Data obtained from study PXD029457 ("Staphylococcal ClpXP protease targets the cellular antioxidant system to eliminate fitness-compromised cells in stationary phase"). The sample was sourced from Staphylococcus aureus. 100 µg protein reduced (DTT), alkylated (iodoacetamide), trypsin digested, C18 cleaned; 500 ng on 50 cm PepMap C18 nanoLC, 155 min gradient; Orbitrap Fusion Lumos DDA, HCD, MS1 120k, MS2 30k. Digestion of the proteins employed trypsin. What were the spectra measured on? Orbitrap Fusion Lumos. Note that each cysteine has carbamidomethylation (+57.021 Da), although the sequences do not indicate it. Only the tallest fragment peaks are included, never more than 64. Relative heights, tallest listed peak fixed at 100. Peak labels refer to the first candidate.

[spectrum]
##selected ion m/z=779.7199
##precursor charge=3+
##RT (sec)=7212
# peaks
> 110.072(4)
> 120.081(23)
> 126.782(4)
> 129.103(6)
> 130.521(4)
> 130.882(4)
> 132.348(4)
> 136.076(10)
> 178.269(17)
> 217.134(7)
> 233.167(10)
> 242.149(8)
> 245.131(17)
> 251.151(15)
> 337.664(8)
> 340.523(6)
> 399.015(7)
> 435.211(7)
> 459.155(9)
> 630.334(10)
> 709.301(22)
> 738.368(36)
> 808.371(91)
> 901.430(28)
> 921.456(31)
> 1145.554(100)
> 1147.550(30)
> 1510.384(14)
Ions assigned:
1145.55	y9
808.37	b7
738.37	y6
921.46	b8
901.43	y7
120.08	Imm-F
709.30	b6
245.13	int PF
251.15	b2
136.08	Imm-Y
459.16	int PDMD
217.13	int PF-CO
110.07	Imm-H
Top hit: HLPDMDVIISAPFYPAYMTR 90%
PTMs: none
Calculated monoisotopic mass: 2336.1333 Da
Precursor error: +1.9 ppm
Share of listed intensity explained: 74%
Cleavages seen: 7 of 19
Neutral mass: 2336.138 Da
Stretches of unproven order: H1-L2, P3-D6, I9-A11, P12-F13, P15-R20